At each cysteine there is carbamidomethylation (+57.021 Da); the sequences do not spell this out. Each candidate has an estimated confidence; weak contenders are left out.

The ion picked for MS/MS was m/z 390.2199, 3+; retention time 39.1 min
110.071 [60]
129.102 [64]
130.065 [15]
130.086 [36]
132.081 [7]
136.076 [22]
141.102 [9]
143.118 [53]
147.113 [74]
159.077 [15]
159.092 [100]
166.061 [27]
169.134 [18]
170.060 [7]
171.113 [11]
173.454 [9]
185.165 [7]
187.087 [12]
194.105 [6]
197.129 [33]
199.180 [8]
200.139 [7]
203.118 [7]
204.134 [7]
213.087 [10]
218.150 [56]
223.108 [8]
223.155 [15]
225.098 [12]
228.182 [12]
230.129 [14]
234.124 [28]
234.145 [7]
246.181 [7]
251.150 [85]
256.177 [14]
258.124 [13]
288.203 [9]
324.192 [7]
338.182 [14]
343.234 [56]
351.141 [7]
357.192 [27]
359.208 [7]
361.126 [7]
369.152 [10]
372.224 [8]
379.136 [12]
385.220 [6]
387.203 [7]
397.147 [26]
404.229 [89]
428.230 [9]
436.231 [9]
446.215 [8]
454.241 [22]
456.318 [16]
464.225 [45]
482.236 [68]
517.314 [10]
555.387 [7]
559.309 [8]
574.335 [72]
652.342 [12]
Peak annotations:
110.071,imm H
129.102,y1-H2O
130.086,y1-NH3
143.118,int. GI-CO
147.113,y1
159.092,imm W
171.113,int. GI
194.105,y3-NH3(2+)
200.139,y2-H2O
218.150,y2
223.155,a2
225.098,int. HS
230.129,int. WA-CO
251.150,b2
258.124,int. WA
338.182,b3
357.192,int. GIW
369.152,int. HSSG
387.203,y3-NH3
404.229,y3
428.230,int. GIWA
454.241,a5
464.225,b5-H2O
482.236,b5
517.314,y4
574.335,y5
652.342,b7
First choice: LHSSGIGIWAK (0.99)
Mods: none; Theoretical neutral mass: 1167.6400 Da; Share of listed intensity explained: 67%; Cleavages seen: 8 of 10; Protein: Arginine decarboxylase (speA, A0AA86AM01); Location: 185-195; Species: Sulfurospirillum multivorans; Residues the ladder does not order: L1-H2, S4-G5

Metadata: The study's record names Sulfurospirillum multivorans and Sulfurospirillum cavolei NBRC 109482. Sample details: material: cells; extract: crude extract, short SDS gel cleanup. Proteolysis was carried out with trypsin. Fragmentation: HCD; instrument: Orbitrap Fusion.